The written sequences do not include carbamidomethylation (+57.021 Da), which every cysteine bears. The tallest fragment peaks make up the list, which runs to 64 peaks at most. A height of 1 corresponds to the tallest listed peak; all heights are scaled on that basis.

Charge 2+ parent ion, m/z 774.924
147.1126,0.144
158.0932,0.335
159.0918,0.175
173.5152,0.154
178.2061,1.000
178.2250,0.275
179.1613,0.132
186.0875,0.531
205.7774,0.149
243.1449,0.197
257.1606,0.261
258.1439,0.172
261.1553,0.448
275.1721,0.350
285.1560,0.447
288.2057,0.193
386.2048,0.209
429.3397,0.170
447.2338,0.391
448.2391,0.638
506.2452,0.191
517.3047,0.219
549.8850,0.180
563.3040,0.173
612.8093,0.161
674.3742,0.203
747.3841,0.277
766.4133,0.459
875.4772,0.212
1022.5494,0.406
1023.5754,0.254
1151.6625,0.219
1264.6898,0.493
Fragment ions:
186.0875 b2
1264.6898 y10
766.4133 p-NH3++
285.1560 b3
1022.5494 y8
275.1721 y2
158.0932 a2
747.3841 y6
257.1606 a3
517.3047 y4
875.4772 y7
386.2048 y3-H2O
243.1449 NK internal
258.1439 y2-NH3
147.1126 y1
ID: NAVNKFKTELEQK 0.99
Elemental formula: C68H113N19O22 | Bonds covered: 8 of 12 | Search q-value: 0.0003 | Measured neutral mass: 1547.833 Da

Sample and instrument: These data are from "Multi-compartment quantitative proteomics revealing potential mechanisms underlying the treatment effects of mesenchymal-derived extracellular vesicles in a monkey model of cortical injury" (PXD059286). The analysed material came from Macaca mulatta. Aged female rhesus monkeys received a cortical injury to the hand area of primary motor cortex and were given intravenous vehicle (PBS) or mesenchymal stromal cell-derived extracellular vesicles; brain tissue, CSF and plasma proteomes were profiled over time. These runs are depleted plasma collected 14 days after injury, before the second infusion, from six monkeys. Recorded for this sample: material: depleted plasma; health: cortical injury of primary motor cortex; time: 14 days after injury (before second infusion). The peptides result from digestion with trypsin. Instrument used: Orbitrap Fusion Lumos. Fragmentation used: HCD.